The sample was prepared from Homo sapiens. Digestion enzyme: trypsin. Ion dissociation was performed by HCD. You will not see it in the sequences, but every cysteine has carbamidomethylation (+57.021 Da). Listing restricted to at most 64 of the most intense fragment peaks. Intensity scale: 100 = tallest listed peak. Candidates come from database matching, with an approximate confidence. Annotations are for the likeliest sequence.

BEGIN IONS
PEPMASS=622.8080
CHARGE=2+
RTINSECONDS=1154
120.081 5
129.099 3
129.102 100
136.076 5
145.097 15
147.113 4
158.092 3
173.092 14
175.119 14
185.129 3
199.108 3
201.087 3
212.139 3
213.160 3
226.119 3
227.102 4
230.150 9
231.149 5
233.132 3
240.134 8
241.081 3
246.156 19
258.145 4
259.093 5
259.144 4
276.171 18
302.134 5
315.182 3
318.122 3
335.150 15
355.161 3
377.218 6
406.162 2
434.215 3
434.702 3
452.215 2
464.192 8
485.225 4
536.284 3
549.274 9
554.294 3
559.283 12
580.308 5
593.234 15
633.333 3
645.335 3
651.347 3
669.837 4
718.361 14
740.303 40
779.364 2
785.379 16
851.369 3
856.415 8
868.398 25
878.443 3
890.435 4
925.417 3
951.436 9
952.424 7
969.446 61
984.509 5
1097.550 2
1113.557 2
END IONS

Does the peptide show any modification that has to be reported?
Negative.

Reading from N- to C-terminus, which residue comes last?
R = arginine.

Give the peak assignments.
175.119 → y1+
335.150 → y2+
464.192 → y3+
593.234 → y4+
740.303 → y5+
868.398 → y6+
434.702 → y6++
969.446 → y7+
485.225 → y7++
1097.550 → y8+
549.274 → y8++
276.171 → b2+
377.218 → b3+
158.092 → y1-NH3+
318.122 → y2-NH3+
851.369 → y6-NH3+
951.436 → y7-H2O+
952.424 → y7-NH3+
259.144 → b2-NH3+
212.139 → internal KT-H2O
230.150 → internal KT
241.081 → internal EE-H2O
259.093 → internal EE
406.162 → internal FEE
120.081 → imm(F)

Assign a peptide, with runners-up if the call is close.
FKTKFEECR
Confidence: 0.99

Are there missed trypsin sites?
2 found, after K2 and K4.

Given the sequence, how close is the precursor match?
The m/z calculates to 622.8082, so the error is -0.4 ppm.

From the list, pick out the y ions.
y1, y2, y3, y4, y5, y6, y7 and y8.

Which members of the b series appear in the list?
b2 and b3.